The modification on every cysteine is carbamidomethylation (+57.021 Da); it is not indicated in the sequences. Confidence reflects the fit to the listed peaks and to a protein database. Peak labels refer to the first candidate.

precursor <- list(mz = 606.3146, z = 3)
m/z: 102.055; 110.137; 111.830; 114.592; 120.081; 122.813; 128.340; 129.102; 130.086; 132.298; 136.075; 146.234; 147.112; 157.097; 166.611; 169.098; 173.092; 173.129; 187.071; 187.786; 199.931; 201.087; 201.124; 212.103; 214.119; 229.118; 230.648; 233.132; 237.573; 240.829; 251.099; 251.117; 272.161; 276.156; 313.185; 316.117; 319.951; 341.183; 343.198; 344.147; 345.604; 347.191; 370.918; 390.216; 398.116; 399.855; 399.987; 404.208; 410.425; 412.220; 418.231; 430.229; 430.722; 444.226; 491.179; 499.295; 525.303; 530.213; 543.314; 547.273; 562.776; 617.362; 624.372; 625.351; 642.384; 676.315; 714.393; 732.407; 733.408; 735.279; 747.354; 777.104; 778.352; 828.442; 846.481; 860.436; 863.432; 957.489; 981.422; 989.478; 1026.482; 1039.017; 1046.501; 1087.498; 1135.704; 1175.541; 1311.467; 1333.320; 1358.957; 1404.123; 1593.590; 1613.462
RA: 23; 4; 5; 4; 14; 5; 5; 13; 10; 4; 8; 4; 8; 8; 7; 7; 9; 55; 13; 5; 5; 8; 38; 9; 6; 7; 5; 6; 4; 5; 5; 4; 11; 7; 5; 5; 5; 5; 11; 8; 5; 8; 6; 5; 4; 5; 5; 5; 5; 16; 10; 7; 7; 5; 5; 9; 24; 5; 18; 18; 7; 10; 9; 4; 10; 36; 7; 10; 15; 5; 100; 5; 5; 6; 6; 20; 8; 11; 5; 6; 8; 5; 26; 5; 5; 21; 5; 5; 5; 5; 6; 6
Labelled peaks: 147.112: y1 +K, 276.156: y2 +E, 347.191: y3 +A, 418.231: y4 +A, 547.273: y5 +E, 676.315: y6 +E, 747.354: y7 +A, 860.436: y8 +I, 430.722: y8(2+), 989.478: y9 +E, 1046.501: y10 +G, 1175.541: y11 +E, 201.124: b2 +SL, 272.161: b3 +A, 430.229: b5 +SA, 543.314: b6 +L, 642.384: b7 +V, 828.442: b9 +EG, 957.489: b10 +E, 129.102: y1-H2O, 130.086: y1-NH3, 341.183: b4-H2O, 412.220: b5-H2O, 525.303: b6-H2O, 624.372: b7-H2O, 173.129: a2, 173.092: AE-CO internal, 187.071: EG internal, 201.087: AE internal, 229.118: VE internal, 343.198: LASA internal, 102.055: Imm-E
Match: SLASALVEGEIAEEAAEK (confidence 0.99)
PTMs: none; Elemental formula: C77H129N19O31; Calculated monoisotopic mass: 1815.9102 Da; Protein match: Caveolae-associated protein 2 (CAVIN2, O95810); Organism: Homo sapiens; Measured neutral mass: 1815.922 Da; Order taken from the database: S1-L2, S4-A5

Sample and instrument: This one is from Homo sapiens. Sample details: clinical group: histologically normal; time: adult; material: lung; extract: basic reversed-phase peptide fractionation; method: basic reversed-phase fractionation, LTQ Orbitrap Velos; fraction: 18. Which fragmentation method? HCD.